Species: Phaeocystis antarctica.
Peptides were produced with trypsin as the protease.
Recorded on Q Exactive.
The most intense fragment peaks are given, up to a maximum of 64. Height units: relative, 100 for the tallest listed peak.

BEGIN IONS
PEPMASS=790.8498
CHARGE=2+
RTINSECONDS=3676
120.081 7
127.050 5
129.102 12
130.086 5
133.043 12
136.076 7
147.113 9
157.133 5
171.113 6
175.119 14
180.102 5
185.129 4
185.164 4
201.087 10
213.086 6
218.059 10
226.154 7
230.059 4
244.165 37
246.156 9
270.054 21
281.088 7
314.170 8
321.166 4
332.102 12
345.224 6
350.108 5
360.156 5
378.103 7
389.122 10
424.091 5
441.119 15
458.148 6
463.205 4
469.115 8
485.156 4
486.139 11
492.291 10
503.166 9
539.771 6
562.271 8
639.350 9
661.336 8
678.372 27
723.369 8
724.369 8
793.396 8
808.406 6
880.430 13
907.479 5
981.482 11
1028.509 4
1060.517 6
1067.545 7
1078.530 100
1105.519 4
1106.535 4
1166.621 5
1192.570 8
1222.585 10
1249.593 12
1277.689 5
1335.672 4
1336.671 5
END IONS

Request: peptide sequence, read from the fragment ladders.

Neutral precursor mass: 1579.685 Da, from m/z 790.8498 at charge 2+.

Series: y; read from: C-terminus; start: water plus a proton (19.018):
y1 175.119: +156.101 = R
y2 246.156: +71.037 = A
y3 345.224: +99.068 = V
y4 492.291: +147.067 = F
y5 678.372: +186.081 = W
y6 793.396: +115.024 = D
y7 880.430: +87.034 = S
y8 981.482: +101.052 = T
y9 1078.530: +97.048 = P
y10 1192.570: +114.040 = N
y11 1249.593: +57.023 = G
Last y ion to whole peptide (MH+): 331.10 = a gap of unknown composition

The b series is read from the N-terminus and starts from a proton (1.007):
b2 218.059: +217.052 = a gap that fits C(+57.02) + G (order open)
b3 332.102: +114.043 = N
b4 389.122: +57.020 = G
b5 503.166: +114.044 = N

So far the sequence reads <gap 217.052>NGNPTSDWFVAR, with masses in place of the unread parts.

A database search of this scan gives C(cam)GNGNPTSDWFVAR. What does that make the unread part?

217.052 Da is C(cam)G, whose residues add up to 217.052.
The peptide's calculated mass is 1579.684 Da.

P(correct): 99%
Assignments: 120.081 -> F immonium, 133.043 -> a1+, 171.113 -> internal VA, 175.119 -> y1+, 218.059 -> b2+, 246.156 -> y2+, 332.102 -> b3+, 345.224 -> y3+, 389.122 -> b4+, 485.156 -> b5-H2O+, 486.139 -> b5-NH3+, 492.291 -> y4+, 503.166 -> b5+, 539.771 -> y9++, 678.372 -> y5+, 793.396 -> y6+, 880.430 -> y7+, 981.482 -> y8+, 1060.517 -> y9-H2O+, 1078.530 -> y9+, 1192.570 -> y10+, 1249.593 -> y11+